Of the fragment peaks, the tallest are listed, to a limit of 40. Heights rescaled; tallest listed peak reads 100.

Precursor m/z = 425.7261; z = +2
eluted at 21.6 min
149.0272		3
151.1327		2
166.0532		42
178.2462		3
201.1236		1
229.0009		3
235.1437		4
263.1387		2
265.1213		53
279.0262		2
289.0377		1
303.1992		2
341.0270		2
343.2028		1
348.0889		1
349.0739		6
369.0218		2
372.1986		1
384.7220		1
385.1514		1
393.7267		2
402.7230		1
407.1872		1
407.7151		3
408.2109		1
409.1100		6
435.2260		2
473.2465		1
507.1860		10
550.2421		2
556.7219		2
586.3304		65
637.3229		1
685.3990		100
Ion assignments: 166.0532 [y1], 265.1213 [y2], 435.2260 [y4], 637.3229 [y6], 473.2465 [b5], 586.3304 [b6], 685.3990 [b7], 343.2028 [b7^2], 201.1236 [y2-CH4SO], 393.7267 [prec-CH4SO^2]
Suggested sequence: GRTTGIVM[Oxidation]
Confidence in the match: firm
Elemental formula: C34H63N11O12S; Backbone bonds with an ion: 5 of 7; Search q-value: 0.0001; Residues the ladder does not order: G1-R2

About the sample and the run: The sample was obtained from Homo sapiens. Recorded for this sample: material: CD34-enriched hematopoietic progenitor cells from mobilized blood; clinical group: benign (no hematological malignancy); extract: HLA class I peptides (W6/32 immunoaffinity); method: nano-LC-MS/MS, Orbitrap Fusion Lumos, CID, positive. The peptides went into the measurement without being digested by a protease. The peptide ions were fragmented by CID.